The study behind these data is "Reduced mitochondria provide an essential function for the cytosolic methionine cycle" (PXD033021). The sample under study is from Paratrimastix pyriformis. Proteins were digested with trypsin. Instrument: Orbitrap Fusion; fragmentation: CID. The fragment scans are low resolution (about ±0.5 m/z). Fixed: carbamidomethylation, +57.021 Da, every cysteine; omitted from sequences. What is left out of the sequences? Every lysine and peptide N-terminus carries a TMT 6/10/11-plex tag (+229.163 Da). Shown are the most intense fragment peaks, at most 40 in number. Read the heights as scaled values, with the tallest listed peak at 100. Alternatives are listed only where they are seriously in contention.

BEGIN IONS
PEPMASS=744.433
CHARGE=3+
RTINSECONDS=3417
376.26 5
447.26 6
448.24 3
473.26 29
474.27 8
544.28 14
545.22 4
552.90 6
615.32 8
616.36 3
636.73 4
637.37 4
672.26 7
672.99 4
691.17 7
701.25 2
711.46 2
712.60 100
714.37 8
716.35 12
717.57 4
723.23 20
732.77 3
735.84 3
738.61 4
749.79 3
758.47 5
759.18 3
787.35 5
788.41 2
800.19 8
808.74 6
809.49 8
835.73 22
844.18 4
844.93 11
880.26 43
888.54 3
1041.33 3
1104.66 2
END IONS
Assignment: EKEASTPAATATAAPK (very strong, 99%)
Elemental formula: C89[13C]12H170N21[15N]3O31
Theoretical neutral mass: 2230.2777 Da
Species: Paratrimastix pyriformis
Residues whose order the peaks leave open: E1-T6, P7-A8, A11-T12
Peak identities: 376.26 (y1), 473.26 (y2), 474.27 (y2 iso1), 544.28 (y3), 545.22 (y3 iso1), 615.32 (y4), 616.36 (y4 iso1), 636.73 (b8^2), 672.26 (b9^2), 716.35 (y5 or b2), 723.23 (b10^2), 787.35 (y6), 788.41 (y6 iso1), 835.73 (b13-H2O^2 or b13-NH3^2), 844.93 (b13^2), 880.26 (b14^2), 888.54 (y7), 1104.66 (b6)